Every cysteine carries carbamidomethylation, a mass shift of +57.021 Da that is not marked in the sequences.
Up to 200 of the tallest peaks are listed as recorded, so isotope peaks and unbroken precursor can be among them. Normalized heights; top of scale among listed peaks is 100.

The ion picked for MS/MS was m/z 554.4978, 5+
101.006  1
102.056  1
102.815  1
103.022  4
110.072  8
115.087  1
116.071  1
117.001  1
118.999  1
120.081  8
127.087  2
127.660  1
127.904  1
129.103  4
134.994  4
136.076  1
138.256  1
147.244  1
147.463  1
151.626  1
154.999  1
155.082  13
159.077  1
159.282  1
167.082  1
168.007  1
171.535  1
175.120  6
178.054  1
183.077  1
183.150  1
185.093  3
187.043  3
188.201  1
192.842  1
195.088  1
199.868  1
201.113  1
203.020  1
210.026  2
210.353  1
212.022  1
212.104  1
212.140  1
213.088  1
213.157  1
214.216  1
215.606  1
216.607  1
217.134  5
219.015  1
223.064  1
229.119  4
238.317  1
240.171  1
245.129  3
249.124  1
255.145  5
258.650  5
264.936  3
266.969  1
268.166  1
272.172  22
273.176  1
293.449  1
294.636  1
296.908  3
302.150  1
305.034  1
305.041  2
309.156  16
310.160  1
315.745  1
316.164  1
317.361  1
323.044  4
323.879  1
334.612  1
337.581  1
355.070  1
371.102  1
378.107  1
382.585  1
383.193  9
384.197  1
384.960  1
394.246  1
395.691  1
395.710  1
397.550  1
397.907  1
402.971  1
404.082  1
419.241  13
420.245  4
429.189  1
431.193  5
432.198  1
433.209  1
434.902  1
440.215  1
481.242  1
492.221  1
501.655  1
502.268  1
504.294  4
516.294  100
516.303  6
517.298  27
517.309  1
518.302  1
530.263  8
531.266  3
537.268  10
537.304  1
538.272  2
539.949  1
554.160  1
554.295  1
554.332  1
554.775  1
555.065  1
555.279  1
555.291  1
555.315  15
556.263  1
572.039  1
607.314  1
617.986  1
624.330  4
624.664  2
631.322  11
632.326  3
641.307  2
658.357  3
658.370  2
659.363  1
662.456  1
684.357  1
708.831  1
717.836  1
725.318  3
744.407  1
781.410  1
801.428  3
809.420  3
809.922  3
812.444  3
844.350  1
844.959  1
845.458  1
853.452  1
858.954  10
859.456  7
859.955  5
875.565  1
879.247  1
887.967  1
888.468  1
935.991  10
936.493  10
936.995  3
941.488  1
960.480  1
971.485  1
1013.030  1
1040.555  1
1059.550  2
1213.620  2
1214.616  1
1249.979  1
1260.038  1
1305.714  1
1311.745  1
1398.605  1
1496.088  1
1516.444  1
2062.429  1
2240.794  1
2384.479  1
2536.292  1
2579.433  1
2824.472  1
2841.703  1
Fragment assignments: 175.120 [y1 +R], 272.172 [y2 +P], 419.241 [y3 +F], 516.294 [y4 +P], 258.650 [y4++], 631.322 [y5 +D], 316.164 [y5++], 744.407 [y6 +L], 801.428 [y7 +G], 155.082 [b2 +PG], 302.150 [b3 +F], 431.193 [b4 +E], 530.263 [b5 +V], 658.357 [b6 +K], 971.485 [b9 +PSE], 1213.620 [b11 +LE], 607.314 [b11++], 809.420 [b15++], 539.949 [b15+++], 858.954 [b16++ +V], 935.991 [b18++ +PG], 624.330 [b18+++], 1013.030 [b20++ +PG], 255.145 [y2-NH3], 127.087 [a2], 502.268 [a5], 167.082 [int PS-H2O], 185.093 [int PS], 195.088 [int HG], 212.104 [int GPG], 213.088 [int DP], 217.134 [int PF-CO], 229.119 [int EV], 245.129 [int PF], 268.166 [int PGL], 309.156 [int PGPG], 383.193 [int PGLD], 433.209 [int GFEV], 504.294 [int PLHGV], 537.268 [int PGPGLD], 556.263 [int PSELE], 102.056 [Imm-E], 110.072 [Imm-H], 120.081 [Imm-F], 273.176 [y2 13C], 310.160 [int PGPG 13C], 384.197 [int PGLD 13C], 420.245 [y3 13C], 432.198 [b4 13C], 517.298 [y4 13C], 518.302 [y4 13C2], 531.266 [b5 13C], 538.272 [int PGPGLD 13C], 624.664 [b18+++ 13C], 632.326 [y5 13C], 659.363 [b6 13C], 809.922 [b15++ 13C], 859.456 [b16++ 13C], 859.955 [b16++ 13C2], 936.493 [b18++ 13C], 936.995 [b18++ 13C2], 1214.616 [b11 13C]
Suggested sequence: PGFEVKPSELEPLHGVPGPGLDPFPR
Est. probability: 0.99
Modifications: none; Precursor error: +6.9 ppm; Protein: Atrophin-1 (ATN1, P54259); Location: 948-973; Order not shown by the fragments: P1-G2, P7-E9, L10-E11, P12-G15, P17-G18

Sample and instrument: Sample species: Homo sapiens. The digestion used trypsin. How were the ions fragmented? By HCD.